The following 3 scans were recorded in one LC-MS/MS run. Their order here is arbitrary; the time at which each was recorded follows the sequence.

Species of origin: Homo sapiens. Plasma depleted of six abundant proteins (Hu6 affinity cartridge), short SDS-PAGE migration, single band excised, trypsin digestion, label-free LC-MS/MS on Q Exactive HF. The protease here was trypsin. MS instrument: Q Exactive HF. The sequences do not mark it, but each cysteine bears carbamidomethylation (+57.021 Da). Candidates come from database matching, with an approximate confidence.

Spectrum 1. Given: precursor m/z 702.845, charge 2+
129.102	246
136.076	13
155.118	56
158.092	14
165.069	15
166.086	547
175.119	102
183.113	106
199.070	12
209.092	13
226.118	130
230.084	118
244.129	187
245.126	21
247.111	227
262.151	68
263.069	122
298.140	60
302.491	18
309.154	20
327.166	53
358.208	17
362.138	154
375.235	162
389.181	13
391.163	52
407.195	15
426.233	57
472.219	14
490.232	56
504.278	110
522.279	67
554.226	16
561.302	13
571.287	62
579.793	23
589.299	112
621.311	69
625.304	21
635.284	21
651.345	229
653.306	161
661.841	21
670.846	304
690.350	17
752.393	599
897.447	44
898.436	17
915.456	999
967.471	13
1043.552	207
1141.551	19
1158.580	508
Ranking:
#1 VM(ox)DKYTFELSR (prob. 0.99)
Fragment annotation:
  915.456 y7
  752.393 y6
  1158.580 y9
  670.846 prec-CH4SO²⁺
  651.345 y5
  247.111 b2
  1043.552 y8
  244.129 internal DK
  375.235 y3
  362.138 b3
  263.069 internal M(ox)D
  589.299 b5-CH4SO
  504.278 y4
  183.113 b2-CH4SO
  175.119 y1
  262.151 y2
  522.279 y8²⁺
  298.140 b3-CH4SO
  426.233 b4-CH4SO
  490.232 b4
  391.163 internal M(ox)DK
  897.447 y7-H2O
  579.793 y9²⁺
  245.126 y2-NH3
  635.284 b5-H2O
  1141.551 y9-NH3
  690.350 b6-CH4SO
  898.436 y7-NH3
  358.208 y3-NH3
  554.226 internal M(ox)DKY
  407.195 internal DKY
  472.219 b4-H2O
  158.092 y1-NH3
  136.076 immonium Y
Recorded at 40.0 min

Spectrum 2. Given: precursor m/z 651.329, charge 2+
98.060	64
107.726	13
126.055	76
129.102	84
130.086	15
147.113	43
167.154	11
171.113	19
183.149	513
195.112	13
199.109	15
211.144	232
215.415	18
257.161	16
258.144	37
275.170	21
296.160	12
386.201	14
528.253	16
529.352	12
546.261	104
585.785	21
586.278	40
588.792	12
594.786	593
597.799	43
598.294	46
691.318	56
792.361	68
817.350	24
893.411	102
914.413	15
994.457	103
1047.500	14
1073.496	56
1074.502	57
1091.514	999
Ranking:
#1 LPPTTTCQQQK (prob. 0.99)
Fragment annotation:
  1091.514 y9
  594.786 y10²⁺
  183.149 a2
  211.144 b2
  546.261 y9²⁺
  994.457 y8
  893.411 y7
  129.102 y1-H2O
  792.361 y6
  1074.502 y9-H2O isotope
  691.318 y5
  1073.496 y9-H2O
  147.113 y1
  586.278 y10-NH3²⁺
  258.144 y2-NH3
  585.785 y10-H2O²⁺
  275.170 y2
  171.113 internal PT-CO
  257.161 y2-H2O
  199.109 internal PT
  130.086 y1-NH3
  386.201 y3-NH3
  195.112 internal PP
  296.160 internal PPT
Recorded at 15.2 min

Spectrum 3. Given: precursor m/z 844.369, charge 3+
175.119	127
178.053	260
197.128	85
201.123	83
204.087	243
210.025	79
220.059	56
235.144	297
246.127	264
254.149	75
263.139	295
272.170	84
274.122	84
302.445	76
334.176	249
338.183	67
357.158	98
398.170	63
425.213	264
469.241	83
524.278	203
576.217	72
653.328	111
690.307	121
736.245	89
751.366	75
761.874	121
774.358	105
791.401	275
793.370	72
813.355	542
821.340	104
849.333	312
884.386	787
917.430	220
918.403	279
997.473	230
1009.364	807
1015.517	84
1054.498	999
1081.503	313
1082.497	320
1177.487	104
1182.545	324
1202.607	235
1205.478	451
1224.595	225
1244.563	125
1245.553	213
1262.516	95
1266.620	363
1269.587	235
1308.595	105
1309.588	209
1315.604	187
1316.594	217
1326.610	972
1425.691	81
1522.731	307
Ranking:
#1 GSRCDCICPVGSQGLACEVSYR (prob. 0.99)
Fragment annotation:
  1054.498 y9
  1326.610 y12
  1009.364 b8
  884.386 y7
  813.355 y6
  1205.478 b10
  1182.545 y10
  849.333 b7
  1522.731 y14
  246.127 internal CI-CO
  425.213 y3
  1269.587 y11
  997.473 y8
  1309.588 y12-NH3
  524.278 y4
  175.119 y1
  761.874 y14²⁺
  653.328 y5
  1308.595 y12-H2O
  1177.487 a10
  821.340 a7
  357.158 internal CPV
  1262.516 b11
  736.245 b6
  197.128 internal PV
  274.122 internal CI
  469.241 internal PVGSQ
  1425.691 y13
  254.149 internal PVG
  576.217 b5
  338.183 y2
  398.170 y6-H2O²⁺
Recorded at 49.4 min